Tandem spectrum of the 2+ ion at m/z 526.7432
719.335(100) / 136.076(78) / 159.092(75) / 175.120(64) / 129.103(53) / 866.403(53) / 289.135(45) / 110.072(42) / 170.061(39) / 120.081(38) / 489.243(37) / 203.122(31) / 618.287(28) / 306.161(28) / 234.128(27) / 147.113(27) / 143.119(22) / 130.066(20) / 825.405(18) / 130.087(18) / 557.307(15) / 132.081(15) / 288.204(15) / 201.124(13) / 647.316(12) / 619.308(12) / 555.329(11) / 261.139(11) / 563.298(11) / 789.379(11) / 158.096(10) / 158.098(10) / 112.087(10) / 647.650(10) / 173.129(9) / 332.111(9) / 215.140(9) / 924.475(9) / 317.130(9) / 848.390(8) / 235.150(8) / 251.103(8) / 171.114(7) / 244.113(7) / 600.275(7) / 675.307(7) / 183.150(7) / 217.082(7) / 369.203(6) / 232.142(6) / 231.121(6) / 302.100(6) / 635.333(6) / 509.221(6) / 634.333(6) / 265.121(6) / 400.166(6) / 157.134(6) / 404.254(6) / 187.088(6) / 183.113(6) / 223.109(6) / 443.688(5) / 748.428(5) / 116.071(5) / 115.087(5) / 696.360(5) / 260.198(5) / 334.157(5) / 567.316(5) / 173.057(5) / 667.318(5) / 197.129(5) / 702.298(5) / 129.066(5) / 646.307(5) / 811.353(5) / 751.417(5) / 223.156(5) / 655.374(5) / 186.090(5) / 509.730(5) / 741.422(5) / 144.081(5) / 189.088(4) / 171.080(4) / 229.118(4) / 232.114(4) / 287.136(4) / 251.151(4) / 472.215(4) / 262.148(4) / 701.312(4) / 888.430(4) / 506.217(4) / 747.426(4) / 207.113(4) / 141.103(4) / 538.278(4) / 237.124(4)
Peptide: WFTEGQER
Assignment confidence: 0.99
PTMs: none; Chemical formula: C47H65N13O15; Calculated mass: 1051.4723 Da; Precursor mass error: -0.4 ppm; Backbone bonds with an ion: 5 of 7; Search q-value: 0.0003; Precursor neutral mass: 1051.472 Da; Order not shown by the fragments: G5-E7
Labelled peaks: 112.087 -> imm R-NH3, 120.081 -> imm F, 159.092 -> imm W, 175.120 -> y1, 287.136 -> y2-NH3, 306.161 -> a2, 334.157 -> b2, 472.215 -> y4-NH3, 489.243 -> y4, 600.275 -> y5-H2O, 618.287 -> y5, 719.335 -> y6, 848.390 -> y7-H2O, 866.403 -> y7

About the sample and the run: The protease here was trypsin. Fragmentation = HCD.